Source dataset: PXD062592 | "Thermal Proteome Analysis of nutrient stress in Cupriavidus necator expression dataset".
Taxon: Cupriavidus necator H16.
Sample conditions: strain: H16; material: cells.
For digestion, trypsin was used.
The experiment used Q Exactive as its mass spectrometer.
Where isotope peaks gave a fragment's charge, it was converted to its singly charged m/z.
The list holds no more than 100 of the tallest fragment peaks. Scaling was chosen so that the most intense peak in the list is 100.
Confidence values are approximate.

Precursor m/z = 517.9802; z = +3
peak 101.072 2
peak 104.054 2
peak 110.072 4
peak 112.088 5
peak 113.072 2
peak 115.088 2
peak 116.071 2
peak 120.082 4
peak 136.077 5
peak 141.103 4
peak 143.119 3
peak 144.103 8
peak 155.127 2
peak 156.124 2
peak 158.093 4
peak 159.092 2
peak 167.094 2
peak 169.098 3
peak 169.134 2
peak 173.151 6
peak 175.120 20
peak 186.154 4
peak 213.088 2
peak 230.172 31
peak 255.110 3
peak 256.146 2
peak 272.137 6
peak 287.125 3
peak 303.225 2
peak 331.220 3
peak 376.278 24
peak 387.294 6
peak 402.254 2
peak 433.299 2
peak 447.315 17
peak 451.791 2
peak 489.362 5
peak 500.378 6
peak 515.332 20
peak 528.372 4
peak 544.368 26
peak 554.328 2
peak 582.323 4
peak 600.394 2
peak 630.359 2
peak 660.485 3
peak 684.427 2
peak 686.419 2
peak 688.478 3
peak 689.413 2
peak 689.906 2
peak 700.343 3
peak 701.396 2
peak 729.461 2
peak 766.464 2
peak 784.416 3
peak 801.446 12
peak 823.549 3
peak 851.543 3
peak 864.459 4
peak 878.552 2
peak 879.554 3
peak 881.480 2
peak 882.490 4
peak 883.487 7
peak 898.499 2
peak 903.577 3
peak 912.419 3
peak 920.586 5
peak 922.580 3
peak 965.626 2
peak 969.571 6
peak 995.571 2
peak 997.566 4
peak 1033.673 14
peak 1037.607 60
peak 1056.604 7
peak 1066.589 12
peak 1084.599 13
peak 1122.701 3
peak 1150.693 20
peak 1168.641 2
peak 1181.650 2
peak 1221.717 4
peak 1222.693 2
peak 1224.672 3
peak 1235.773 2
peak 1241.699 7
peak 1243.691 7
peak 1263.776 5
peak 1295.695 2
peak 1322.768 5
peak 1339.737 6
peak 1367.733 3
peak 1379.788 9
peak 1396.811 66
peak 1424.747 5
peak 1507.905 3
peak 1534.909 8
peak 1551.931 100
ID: [+229.1629]-TK[+229.1629]YADLINR
Conf.: 0.99
PTMs: a TMT 6/10/11-plex tag on the N-terminus and a TMT 6/10/11-plex tag on K2; Molecular formula: C64[13C]8H120N16[15N]2O19; Monoisotopic mass: 1550.9186 Da; Intensity explained: 43%; Bonds covered: 8 of 8; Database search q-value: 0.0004; Protein's organism: Cupriavidus necator; Precursor neutral mass: 1550.919 Da
Matched peaks:
  112.088 R-NH3 immonium
  136.077 Y immonium
  158.093 y1-NH3+
  175.120 y1+
  230.172 whole tag
  272.137 y2-NH3+
  303.225 a1+
  331.220 b1+
  515.332 y4+
  630.359 y5+
  660.485 a2+
  688.478 b2+
  689.413 b8++
  701.396 y6+
  823.549 a3+
  851.543 b3+
  864.459 y7+
  922.580 b4+
  1037.607 b5+
  1122.701 a6+
  1150.693 b6+
  1221.717 y8+
  1235.773 a7+
  1263.776 b7+
  1551.931 precursor+